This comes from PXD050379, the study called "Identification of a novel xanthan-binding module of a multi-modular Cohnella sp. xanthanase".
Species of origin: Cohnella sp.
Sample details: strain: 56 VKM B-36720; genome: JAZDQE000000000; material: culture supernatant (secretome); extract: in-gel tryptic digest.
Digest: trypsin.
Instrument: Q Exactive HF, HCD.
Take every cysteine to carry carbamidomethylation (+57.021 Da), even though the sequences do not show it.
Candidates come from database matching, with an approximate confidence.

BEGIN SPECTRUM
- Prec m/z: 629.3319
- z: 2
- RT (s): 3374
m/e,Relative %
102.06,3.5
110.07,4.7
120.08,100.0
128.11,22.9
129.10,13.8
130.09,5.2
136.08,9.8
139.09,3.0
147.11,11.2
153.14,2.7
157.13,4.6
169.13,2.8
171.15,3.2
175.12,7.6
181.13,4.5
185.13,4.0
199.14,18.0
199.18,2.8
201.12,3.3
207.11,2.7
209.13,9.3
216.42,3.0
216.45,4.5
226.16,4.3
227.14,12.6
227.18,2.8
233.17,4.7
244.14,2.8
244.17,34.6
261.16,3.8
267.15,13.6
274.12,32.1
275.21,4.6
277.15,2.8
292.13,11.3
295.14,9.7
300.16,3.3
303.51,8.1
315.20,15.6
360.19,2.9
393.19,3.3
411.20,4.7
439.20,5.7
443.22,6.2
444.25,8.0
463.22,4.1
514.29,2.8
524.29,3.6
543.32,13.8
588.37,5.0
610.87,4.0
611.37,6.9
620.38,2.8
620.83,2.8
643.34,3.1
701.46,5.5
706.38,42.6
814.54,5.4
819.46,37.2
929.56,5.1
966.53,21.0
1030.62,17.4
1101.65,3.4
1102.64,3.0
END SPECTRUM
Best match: GSFFLYVEAPK (prob. 99%)
PTMs: none
Share of listed intensity explained: 66%
Residues the ladder does not order: G1-F3, V7-E8
Assigned peaks: E immonium at 102.06, F immonium at 120.08, y1-H2O+ at 129.10, y1-NH3+ at 130.09, Y immonium at 136.08, y1+ at 147.11, y2-H2O+ at 226.16, y2-NH3+ at 227.14, FL-CO internal at 233.17, y2+ at 244.17, FL internal at 261.16, FF-CO internal at 267.15, b3-H2O+ at 274.12, LY internal at 277.15, b3+ at 292.13, FF internal at 295.14, VEA internal at 300.16, y3+ at 315.20, a4+ at 411.20, b4+ at 439.20, YVEA internal at 463.22, y5+ at 543.32, y6+ at 706.38, y7+ at 819.46, y8+ at 966.53